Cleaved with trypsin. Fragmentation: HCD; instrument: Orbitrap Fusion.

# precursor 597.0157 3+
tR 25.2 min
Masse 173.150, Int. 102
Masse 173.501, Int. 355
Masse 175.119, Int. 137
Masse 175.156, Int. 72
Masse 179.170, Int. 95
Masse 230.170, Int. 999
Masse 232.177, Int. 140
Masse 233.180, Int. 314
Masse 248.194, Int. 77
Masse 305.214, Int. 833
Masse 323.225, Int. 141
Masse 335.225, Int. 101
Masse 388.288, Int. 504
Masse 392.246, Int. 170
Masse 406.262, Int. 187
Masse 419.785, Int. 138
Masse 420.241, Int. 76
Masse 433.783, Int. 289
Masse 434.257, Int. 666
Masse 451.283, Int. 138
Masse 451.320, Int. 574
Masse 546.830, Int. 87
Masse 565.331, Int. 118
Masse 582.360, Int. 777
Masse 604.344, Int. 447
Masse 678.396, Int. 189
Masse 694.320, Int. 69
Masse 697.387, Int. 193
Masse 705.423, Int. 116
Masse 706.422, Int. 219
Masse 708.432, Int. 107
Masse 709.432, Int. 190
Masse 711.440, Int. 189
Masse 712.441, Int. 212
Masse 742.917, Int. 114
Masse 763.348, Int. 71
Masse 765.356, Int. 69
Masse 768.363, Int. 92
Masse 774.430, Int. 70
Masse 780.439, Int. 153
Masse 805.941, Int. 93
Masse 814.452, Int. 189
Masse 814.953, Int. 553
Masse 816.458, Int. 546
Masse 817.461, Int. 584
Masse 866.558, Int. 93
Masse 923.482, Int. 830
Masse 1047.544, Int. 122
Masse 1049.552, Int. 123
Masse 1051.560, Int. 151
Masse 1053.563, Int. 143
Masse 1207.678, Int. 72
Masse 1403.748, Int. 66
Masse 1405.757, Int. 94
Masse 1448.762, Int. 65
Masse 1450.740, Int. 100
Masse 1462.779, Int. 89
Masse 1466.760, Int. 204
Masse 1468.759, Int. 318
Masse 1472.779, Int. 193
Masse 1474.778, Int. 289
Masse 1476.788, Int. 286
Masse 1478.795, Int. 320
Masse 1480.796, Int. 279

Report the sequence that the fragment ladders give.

Converting the precursor at m/z 597.0157 (3+) to neutral mass gives 1788.025 Da.

For the y series, read from the C-terminus and start from water plus a proton (19.018):
y1 451.320: +432.302 = K(+304.21)
y2 582.360: +131.040 = M
y3 697.387: +115.027 = D
y5 923.482: +226.095 = a gap that could be E + P
Final y -> MH+: 865.55 = a gap that could be E + K(+304.21), after taking off the terminal +304.21

The b-ion series, read from the N-terminus, with a start of 1.007 (one proton):
b1 434.257: +433.250 = E with the terminal +304.21
b2 866.558: +432.301 = K(+304.21)
b ion 1207.678: +341.120 = residues left unassigned
Last b -> MH+ - H2O (whole peptide): 563.34 = a gap that could be K(+304.21) + M

Reading, N- to C-terminus: (+304.21)-EK(+304.21)[gap 226.095]DMK(+304.21) (unresolved stretches are given as masses).

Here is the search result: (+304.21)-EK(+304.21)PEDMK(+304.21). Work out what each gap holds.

PE accounts for the 226.095 gap (calc. 226.095).
Total: 1788.027 Da calculated, 1788.025 Da from the precursor.

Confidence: almost certain, 98%
Ions assigned:
- 451.320: y1
- 582.360: y2
- 697.387: y3
- 923.482: y5
- 678.396: y6++
- 434.257: b1
- 866.558: b2
- 433.783: b2++
- 546.830: b4++
- 1207.678: b5
- 604.344: b5++
- 565.331: y2-NH3
- 406.262: a1
- 774.430: internal K(+304.21)PED
- 305.214: intact tag